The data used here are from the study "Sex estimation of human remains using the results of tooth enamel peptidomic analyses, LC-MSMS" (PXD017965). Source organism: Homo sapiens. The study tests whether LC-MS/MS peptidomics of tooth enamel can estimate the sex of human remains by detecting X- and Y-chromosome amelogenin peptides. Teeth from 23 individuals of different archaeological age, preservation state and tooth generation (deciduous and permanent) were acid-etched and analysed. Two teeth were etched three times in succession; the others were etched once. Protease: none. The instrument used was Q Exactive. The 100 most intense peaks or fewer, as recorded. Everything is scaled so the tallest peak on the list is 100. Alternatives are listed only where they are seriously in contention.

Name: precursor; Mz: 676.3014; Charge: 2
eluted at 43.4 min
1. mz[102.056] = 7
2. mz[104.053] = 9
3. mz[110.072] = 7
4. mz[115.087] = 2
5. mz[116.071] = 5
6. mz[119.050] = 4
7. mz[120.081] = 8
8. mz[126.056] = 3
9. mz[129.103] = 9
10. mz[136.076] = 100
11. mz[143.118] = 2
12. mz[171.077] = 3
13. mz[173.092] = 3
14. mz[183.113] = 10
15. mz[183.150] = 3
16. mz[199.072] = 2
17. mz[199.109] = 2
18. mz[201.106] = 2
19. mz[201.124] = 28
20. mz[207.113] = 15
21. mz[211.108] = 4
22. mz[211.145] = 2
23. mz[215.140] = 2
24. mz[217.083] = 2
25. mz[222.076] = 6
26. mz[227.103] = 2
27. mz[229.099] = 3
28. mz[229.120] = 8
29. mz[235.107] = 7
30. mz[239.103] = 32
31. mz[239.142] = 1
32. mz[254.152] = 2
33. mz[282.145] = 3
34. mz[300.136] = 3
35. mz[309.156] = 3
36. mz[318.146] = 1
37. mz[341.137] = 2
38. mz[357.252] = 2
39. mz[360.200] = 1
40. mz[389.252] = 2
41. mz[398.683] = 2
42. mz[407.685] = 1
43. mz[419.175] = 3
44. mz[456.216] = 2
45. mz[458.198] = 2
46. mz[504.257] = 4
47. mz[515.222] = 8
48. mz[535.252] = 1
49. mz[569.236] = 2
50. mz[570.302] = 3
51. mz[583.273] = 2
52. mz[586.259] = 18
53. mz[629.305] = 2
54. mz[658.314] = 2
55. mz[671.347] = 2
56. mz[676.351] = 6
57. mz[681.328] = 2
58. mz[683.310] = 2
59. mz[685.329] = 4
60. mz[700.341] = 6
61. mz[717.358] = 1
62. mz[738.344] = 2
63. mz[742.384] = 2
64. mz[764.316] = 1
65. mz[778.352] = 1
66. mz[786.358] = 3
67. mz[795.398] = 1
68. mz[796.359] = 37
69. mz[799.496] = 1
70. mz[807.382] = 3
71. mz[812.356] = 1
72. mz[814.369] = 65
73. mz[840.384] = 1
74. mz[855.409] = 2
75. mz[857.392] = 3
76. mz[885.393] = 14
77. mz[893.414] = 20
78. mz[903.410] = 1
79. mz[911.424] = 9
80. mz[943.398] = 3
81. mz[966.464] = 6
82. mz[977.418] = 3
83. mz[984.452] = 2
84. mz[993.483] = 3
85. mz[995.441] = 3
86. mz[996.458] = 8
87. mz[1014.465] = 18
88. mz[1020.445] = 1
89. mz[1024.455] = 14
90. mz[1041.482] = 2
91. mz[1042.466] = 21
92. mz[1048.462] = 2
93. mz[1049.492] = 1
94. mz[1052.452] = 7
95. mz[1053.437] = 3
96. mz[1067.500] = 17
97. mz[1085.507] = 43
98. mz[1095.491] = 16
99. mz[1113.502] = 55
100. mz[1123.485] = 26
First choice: EVAGGREDPMAYG - 99%
Modifications: none
Elemental formula: C56H86N16O21S
Theoretical neutral mass: 1350.5874 Da
Precursor mass error: +0.6 ppm
Intensity explained: 70%
Order not fixed by the main ion series: E1-V2, G4-R6, E7-D8, Y12-G13
Labelled peaks: 102.056 -> a1 | 104.053 -> imm M | 136.076 -> imm Y | 201.106 -> PM-28 internal | 201.124 -> a2 | 207.113 -> AY-28 internal | 211.108 -> b2-18 | 229.099 -> PM internal | 229.120 -> b2 | 235.107 -> AY internal | 239.103 -> y2 | 282.145 -> b3-18 | 300.136 -> PMA internal | 398.683 -> b8-18^2 | 407.685 -> b8^2 | 456.216 -> b9^2 | 458.198 -> GRED internal | 570.302 -> b6 | 681.328 -> b7-18 | 796.359 -> b8-18 | 814.369 -> b8 | 893.414 -> b9-18 | 911.424 -> b9 | 977.418 -> y9-18 | 1014.465 -> a10 | 1024.455 -> b10-18 | 1042.466 -> b10 | 1052.452 -> y10 | 1085.507 -> a11 | 1095.491 -> b11-18 | 1113.502 -> b11 | 1123.485 -> y11